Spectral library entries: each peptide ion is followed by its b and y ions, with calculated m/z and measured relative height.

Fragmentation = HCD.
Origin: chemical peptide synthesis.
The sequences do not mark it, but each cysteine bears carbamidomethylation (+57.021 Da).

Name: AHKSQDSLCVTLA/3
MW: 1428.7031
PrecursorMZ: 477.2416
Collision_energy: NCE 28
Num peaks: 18
203.139 500 y2
209.103 255 b2
304.187 31 y3
334.162 29 b6 2+
337.198 38 b3
377.678 31 b7 2+
424.230 21 b4
434.220 369 b8 2+
514.235 999 b9 2+
552.289 45 b5
563.769 239 b10 2+
614.293 191 b11 2+
667.316 75 b6
670.835 18 b12 2+
754.348 50 b7
867.432 181 b8
1027.463 80 b9
1126.531 15 b10

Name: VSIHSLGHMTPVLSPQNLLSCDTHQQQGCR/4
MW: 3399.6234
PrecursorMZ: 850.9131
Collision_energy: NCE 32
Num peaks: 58
175.119 171 y1
187.108 78 b2
300.192 30 b3
335.150 37 y2
392.171 171 y3
416.227 503 b8 2+
437.251 141 b4
457.206 57 y7 2+
481.747 211 b9 2+
507.730 136 y8 2+
520.230 144 y4
524.283 143 b5
532.271 631 b10 2+
580.798 210 b11 2+
630.332 306 b12 2+
637.367 90 b6
645.259 56 y10 2+
647.960 274 y16 3+
648.288 564 y5
676.971 47 y17 3+
686.874 107 b13 2+
688.775 243 y11 2+
694.388 125 b7
730.390 93 b14 2+
745.317 264 y12 2+
776.347 278 y6
780.039 107 y20 3+
801.859 117 y13 2+
813.722 36 y21 3+
831.447 292 b8
842.946 84 b16 2+
858.881 263 y14 2+
899.967 54 b17 2+
913.406 173 y7
922.910 120 y15 2+
956.509 32 b18 2+
962.488 192 b9
971.436 999 y16 2+
988.801 25 y26 3+
1014.453 194 y8
1014.952 522 y17 2+
1034.487 65 y27 3+
1063.535 377 b10
1071.494 291 y18 2+
1121.029 49 y19 2+
1129.480 90 y9
1136.583 38 b21 2+
1160.588 91 b11
1169.555 322 y20 2+
1220.079 39 y21 2+
1259.656 89 b12
1289.511 88 y10
1372.741 61 b13
1376.543 337 y11
1459.773 54 b14
1489.627 186 y12
1602.711 25 y13
1941.865 24 y16

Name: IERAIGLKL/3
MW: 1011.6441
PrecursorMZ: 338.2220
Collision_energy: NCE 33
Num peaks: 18
132.102 176 y1
187.144 3 y3 2+
200.121 71 b3 2+
215.655 4 y4 2+
235.640 29 b4 2+
243.134 36 b2
260.197 572 y2
373.281 22 y3
385.766 31 y7 2+
399.235 348 b3
430.302 129 y4
441.282 102 b8 2+
450.287 123 y8 2+
470.272 264 b4
543.386 10 y5
583.356 15 b5
640.378 999 b6
753.462 24 b7

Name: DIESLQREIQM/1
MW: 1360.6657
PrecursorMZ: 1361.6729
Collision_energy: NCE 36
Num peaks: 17
229.118 135 b2
278.117 49 y2
358.161 174 b3
391.201 18 y3
445.193 297 b4
558.277 125 b5
676.345 123 y5
686.336 104 b6
804.403 85 y6
842.437 283 b7
917.487 80 y7
971.479 190 b8
1004.519 730 y8
1084.563 75 b9
1133.562 48 y9
1212.622 234 b10
1246.646 999 y10

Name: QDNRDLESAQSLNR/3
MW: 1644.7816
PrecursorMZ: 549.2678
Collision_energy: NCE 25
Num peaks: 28
175.119 92 y1
244.093 17 b2
245.143 15 y4 2+
289.162 141 y2
309.172 158 y5 2+
315.136 56 b5 2+
344.690 75 y6 2+
371.678 87 b6 2+
388.206 75 y7 2+
402.246 256 y3
436.199 335 b7 2+
452.728 19 y8 2+
479.715 318 b8 2+
489.278 999 y4
515.233 97 b9 2+
579.263 127 b10 2+
617.337 934 y5
622.779 53 b11 2+
629.264 59 b5
688.374 328 y6
701.855 100 y12 2+
742.348 120 b6
759.369 163 y13 2+
775.406 559 y7
871.390 272 b7
904.448 132 y8
958.422 134 b8
1029.460 150 b9

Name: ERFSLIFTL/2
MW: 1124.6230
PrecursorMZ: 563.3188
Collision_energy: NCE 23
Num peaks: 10
132.102 211 y1
233.150 671 y2
373.713 67 b6 2+
380.218 189 y3
447.248 128 b7 2+
497.771 345 b8 2+
633.336 148 b5
746.420 921 b6
893.488 999 b7
994.536 318 b8

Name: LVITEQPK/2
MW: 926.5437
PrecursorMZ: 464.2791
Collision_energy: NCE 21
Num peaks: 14
147.113 6 y1
213.160 564 b2
244.166 28 y2
326.244 54 b3
358.203 149 y6 2+
372.224 16 y3
407.737 16 y7 2+
427.292 13 b4
501.267 58 y4
556.334 3 b5
602.314 258 y5
684.393 4 b6
715.398 999 y6
814.467 58 y7

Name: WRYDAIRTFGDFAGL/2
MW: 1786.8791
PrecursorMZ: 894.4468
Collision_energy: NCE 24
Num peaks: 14
260.160 22 y3
343.188 38 b2
605.312 17 b9 2+
621.278 299 b4
633.823 19 b10 2+
691.336 999 b11 2+
726.346 19 y7
764.870 23 b12 2+
800.389 38 b13 2+
805.399 24 b6
827.393 21 y8
828.900 51 b14 2+
1167.616 230 y11
1445.706 60 y13

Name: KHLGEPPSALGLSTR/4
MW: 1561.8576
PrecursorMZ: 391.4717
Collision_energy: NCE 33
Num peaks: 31
127.087 10 b3 3+
175.119 341 y1
182.103 20 y3 2+
238.645 34 y4 2+
266.161 47 b2
276.167 139 y2
283.158 22 b5 2+
323.698 8 y6 2+
331.685 278 b6 2+
363.199 999 y3
363.201 999 b11 3+
379.245 46 b3
380.211 129 b7 2+
402.732 9 y8 2+
423.727 172 b8 2+
451.259 36 y9 2+
459.246 221 b9 2+
476.283 196 y4
499.785 14 y10 2+
515.788 18 b10 2+
533.304 936 y5
544.298 38 b11 2+
565.309 157 b5
646.388 58 y6
662.362 77 b6
717.425 15 y7
804.457 13 y8
846.447 52 b8
901.510 7 y9
917.484 73 b9
1087.589 6 b11

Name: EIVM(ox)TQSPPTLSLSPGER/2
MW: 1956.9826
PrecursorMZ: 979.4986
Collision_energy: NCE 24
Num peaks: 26
175.119 51 y1
243.134 50 b2
342.202 61 b3
458.236 436 y4
489.238 118 b4
545.268 247 y5
577.314 104 y11 2+
590.285 60 b5
658.352 72 y6
718.344 100 b6
745.384 248 y7
805.376 235 b7
808.901 103 y15 2+
858.435 94 y16 2+
959.516 18 y9
1056.568 100 y10
1100.529 11 b10
1153.621 999 y11
1213.613 62 b11
1240.653 461 y12
1300.645 15 b12
1368.712 107 y13
1413.729 35 b13
1469.759 159 y14
1500.761 35 b14
1616.795 29 y15

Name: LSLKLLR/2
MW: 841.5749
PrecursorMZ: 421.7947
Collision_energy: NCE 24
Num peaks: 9
175.119 459 y1
201.123 216 b2
288.203 487 y2
321.737 430 y5 2+
365.253 999 y6 2+
401.287 574 y3
529.382 479 y4
642.466 463 y5
729.498 402 y6